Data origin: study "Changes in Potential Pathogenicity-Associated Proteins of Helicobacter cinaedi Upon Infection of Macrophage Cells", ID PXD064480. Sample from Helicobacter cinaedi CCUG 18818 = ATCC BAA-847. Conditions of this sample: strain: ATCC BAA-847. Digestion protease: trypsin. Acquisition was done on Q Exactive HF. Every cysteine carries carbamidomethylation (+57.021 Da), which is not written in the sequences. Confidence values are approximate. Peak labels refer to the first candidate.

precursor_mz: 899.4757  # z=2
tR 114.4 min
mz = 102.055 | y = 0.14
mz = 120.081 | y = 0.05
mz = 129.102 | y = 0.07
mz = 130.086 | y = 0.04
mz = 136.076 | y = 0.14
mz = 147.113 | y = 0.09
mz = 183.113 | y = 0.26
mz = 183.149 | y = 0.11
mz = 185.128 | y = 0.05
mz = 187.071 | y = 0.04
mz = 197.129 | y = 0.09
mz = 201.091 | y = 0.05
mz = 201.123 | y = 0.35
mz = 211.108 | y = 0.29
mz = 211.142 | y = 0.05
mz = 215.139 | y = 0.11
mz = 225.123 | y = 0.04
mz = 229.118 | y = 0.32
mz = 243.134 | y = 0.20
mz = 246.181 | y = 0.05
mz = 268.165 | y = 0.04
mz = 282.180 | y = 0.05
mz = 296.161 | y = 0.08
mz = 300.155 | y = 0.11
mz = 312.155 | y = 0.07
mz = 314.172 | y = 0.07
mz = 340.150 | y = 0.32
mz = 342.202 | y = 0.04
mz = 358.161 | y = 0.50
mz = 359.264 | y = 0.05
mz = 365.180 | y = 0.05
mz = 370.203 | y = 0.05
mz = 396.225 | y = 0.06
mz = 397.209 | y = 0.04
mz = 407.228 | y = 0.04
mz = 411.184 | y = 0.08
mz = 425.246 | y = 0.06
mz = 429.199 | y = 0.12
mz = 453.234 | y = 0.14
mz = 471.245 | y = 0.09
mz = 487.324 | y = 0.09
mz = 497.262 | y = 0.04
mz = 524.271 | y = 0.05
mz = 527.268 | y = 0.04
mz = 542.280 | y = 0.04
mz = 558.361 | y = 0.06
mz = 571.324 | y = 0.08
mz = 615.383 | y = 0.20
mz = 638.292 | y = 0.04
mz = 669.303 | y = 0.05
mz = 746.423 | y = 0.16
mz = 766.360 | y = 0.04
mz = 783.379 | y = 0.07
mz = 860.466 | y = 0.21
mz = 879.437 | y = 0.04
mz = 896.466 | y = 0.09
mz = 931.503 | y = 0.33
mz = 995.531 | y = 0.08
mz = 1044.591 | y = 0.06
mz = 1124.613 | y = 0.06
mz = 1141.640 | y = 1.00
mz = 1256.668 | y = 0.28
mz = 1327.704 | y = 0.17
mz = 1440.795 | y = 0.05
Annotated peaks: y1 +K 147.113, y2 +V 246.181, y3 +L 359.264, y4 +Q 487.324, y5 +A 558.361, y6 +G 615.383, y7 +M 746.423, y8 +N 860.466, y9 +A 931.503, y10 +I 1044.591, y11 +P 1141.640, y11²⁺ 571.324, y12 +D 1256.668, y13 +A 1327.704, y14 +L 1440.795, b2 +EV 229.118, b3 +E 358.161, b4 +L 471.245, b5 +A 542.280, y1-H2O 129.102, y1-NH3 130.086, y11-NH3 1124.613, b2-H2O 211.108, b3-H2O 340.150, b4-H2O 453.234, b5-H2O 524.271, a1 102.055, a2 201.123, internal-PI-CO 183.149, internal-LA 185.128, internal-AD 187.071, internal-PI 211.142, internal-EL-CO 215.139, internal-EL-H2O 225.123, internal-EL 243.134, internal-PIA 282.180, internal-ELA-H2O 296.161, internal-LAD 300.155, internal-ELA 314.172, internal-VEL 342.202, internal-PIAN 396.225, internal-LADP 397.209, internal-ELAD 429.199, internal-PIANM 527.268
Peptide call: EVELADPIANMGAQLVK 99%
Modified residues: none
Theoretical neutral mass: 1796.9342 Da
Precursor mass error: +1.5 ppm
Intensity explained: 82%
Bond coverage: 15 of 16
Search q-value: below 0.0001
Protein's organism: Helicobacter cinaedi
Stretches of unproven order: E1-V2